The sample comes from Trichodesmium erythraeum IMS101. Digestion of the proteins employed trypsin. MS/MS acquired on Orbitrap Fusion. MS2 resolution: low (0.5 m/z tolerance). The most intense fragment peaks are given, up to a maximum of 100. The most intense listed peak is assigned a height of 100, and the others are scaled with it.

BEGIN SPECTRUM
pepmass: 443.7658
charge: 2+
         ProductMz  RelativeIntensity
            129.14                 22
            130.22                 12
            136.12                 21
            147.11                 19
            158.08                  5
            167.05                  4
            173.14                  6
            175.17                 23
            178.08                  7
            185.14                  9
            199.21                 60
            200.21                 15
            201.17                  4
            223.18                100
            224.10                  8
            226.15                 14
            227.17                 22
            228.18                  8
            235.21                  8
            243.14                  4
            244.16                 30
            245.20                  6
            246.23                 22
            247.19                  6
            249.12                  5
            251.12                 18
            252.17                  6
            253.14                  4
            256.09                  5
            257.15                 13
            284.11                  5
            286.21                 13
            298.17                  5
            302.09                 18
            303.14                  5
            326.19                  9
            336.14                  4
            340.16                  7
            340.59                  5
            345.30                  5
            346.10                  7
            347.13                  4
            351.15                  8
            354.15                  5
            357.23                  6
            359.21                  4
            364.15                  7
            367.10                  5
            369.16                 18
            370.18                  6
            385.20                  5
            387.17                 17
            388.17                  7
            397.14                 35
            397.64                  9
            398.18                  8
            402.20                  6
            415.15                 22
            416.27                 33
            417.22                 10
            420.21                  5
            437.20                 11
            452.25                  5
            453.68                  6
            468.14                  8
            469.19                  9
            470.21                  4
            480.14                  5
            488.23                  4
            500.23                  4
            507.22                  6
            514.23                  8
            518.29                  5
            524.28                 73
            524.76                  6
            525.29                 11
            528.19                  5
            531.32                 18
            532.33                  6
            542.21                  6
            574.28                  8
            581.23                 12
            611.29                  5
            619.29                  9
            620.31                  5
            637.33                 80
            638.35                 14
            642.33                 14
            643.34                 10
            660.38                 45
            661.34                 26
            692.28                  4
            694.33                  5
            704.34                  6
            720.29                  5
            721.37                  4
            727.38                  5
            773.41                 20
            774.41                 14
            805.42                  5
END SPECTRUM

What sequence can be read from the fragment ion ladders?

Taking the precursor at m/z 443.7658 with its charge of 2+, we get a neutral mass of 885.517 Da.

From a start of water plus a proton (19.018), the y ions read from the C-terminal end:
y1 147.11: +128.09 = K/Q
y2 246.23: +99.12 = V
y3 359.21: +112.98 = L/I
y4 416.27: +57.06 = G
y5 531.32: +115.05 = D
y6 660.38: +129.06 = E
y7 773.41: +113.03 = L/I
From: last y ion; to: whole peptide (MH+); difference: 113.11 = L/I

Series: b; read from: N-terminus; start: a proton (1.007):
b2 227.17: +226.16 = a gap that could be E + P, or L/I + L/I
b 528.19: +301.02 = a gap that could be D + W
Difference between MH+ less water and the last b ion: 340.32 = a gap, left open

Matched peptide: LIEDGLVK. Calculated mass: 885.517 Da. The steps do not tell L from I or K from Q, so the letters chosen there are not shown by the ladders.

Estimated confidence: 0.99
Peak identities: {"199.21": "a2", "660.38": "y6", "416.27": "y4", "129.14": "y1-H2O", "227.17": "b2", "246.23": "y2", "773.41": "y7", "147.11": "y1", "531.32": "y5", "642.33": "y6-H2O", "417.22": "y4 13C", "532.33": "y5 13C", "528.19": "b5", "359.21": "y3"}